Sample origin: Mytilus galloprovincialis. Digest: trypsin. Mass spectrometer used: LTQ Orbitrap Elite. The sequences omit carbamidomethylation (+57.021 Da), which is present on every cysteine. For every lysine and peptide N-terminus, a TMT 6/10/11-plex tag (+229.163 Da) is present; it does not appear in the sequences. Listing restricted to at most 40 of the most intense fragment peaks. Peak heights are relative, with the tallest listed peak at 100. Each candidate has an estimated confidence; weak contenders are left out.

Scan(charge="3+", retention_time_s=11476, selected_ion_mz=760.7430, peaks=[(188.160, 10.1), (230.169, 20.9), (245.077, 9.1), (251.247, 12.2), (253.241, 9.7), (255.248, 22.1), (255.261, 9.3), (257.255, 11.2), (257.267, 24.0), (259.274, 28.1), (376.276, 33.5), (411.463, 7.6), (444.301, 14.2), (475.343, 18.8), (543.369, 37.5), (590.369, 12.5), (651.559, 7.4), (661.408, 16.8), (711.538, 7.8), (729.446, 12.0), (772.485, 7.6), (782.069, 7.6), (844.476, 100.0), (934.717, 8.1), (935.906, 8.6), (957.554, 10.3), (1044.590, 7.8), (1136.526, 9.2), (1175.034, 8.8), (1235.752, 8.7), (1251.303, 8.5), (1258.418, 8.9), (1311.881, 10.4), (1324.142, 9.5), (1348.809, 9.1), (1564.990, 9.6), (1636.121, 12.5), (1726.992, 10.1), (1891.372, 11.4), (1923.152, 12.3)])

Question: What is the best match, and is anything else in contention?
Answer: LTVWDISSLDEMADVK
Match confidence: 99%
Other candidates: nothing close

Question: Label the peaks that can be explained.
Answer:
m/z 376.28: y1
m/z 475.34: y2
m/z 590.37: y3
m/z 661.41: y4
m/z 444.30: b2
m/z 543.37: b3
m/z 729.45: b4
m/z 844.48: b5
m/z 957.55: b6
m/z 1044.59: b7
m/z 245.08: int(DE)
m/z 230.17: intact tag

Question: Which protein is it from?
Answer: Arsenosugar biosynthesis radical SAM protein ArsS-like C-terminal domain-containing protein (MGAL_10B037905, A0A8B6CX41), residues 51 to 66.

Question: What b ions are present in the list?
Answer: b2, b3, b4, b5, b6 and b7.